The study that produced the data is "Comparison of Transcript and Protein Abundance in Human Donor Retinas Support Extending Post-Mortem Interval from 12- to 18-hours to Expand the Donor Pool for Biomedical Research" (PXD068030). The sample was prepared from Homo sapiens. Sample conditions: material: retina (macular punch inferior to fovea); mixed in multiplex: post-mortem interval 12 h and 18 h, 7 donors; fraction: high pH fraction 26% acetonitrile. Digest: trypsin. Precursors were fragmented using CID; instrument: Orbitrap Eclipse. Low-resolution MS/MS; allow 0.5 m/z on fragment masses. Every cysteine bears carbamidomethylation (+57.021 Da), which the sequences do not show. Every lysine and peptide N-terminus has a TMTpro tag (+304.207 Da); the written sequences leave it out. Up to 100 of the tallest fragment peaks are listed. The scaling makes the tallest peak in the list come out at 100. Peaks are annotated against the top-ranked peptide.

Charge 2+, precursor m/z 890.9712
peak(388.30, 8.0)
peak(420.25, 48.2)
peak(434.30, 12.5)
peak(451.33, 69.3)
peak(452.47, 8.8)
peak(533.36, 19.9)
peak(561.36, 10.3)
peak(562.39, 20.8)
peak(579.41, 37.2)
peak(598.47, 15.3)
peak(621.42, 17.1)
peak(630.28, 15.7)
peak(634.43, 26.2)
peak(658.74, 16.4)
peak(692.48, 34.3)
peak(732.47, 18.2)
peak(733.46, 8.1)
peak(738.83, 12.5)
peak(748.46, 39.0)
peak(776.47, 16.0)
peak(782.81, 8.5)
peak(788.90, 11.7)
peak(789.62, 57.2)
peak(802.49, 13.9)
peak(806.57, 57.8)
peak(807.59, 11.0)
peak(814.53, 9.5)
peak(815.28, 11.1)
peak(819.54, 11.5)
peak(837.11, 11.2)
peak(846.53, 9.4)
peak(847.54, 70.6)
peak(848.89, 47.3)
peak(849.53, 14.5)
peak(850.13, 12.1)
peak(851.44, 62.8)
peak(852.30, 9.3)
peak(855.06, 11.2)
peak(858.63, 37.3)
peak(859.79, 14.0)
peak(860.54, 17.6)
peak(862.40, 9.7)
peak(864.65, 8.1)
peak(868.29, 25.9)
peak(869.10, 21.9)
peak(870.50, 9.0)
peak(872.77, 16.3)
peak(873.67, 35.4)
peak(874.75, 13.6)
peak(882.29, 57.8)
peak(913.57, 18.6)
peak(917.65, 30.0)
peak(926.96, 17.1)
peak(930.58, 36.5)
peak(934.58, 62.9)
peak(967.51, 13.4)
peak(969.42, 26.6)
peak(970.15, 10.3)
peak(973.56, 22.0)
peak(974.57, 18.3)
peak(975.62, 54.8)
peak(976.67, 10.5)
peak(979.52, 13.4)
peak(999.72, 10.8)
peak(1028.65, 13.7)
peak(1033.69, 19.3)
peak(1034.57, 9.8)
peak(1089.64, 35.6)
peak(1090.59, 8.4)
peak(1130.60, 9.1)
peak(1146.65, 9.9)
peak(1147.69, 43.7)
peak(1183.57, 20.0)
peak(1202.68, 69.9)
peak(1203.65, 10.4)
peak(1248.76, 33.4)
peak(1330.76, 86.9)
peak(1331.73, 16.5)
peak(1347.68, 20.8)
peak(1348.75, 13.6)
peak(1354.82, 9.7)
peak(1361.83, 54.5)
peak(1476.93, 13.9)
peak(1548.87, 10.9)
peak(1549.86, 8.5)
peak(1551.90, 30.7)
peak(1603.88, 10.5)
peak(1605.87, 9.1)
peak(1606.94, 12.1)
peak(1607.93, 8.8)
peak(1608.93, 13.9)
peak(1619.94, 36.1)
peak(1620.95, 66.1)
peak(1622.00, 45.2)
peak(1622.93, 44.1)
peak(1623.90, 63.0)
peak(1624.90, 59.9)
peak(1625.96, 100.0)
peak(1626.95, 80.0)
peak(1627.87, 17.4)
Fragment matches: 1330.76 b(9)+; 451.33 y(1)+; 851.44 b(5)+; 882.29 precursor-H2O++; 930.58 y(5)+; 1347.68 y(9)+; 1183.57 b(8)+; 913.57 y(5)-NH3+; 1331.73 b(9)+ isotope; 598.47 y(2)+; 802.49 y(4)+; 1348.75 y(9)+ isotope; 979.52 b(6)+; 434.30 b(1)+; 1146.65 y(7)+; 852.30 b(5)+ isotope; 452.47 y(1)+ isotope
Likeliest peptide: ESNTDQGFFK
Est. probability: 90%
Monoisotopic mass: 1779.9289 Da
Intensity explained: 19%
Cleavages seen: 6 of 9
Source protein: Chromobox protein homolog 8 (CBX8, Q9HC52)
Residues: 377-386
Stretches of unproven order: S2-N3, T4-D5, G7-F8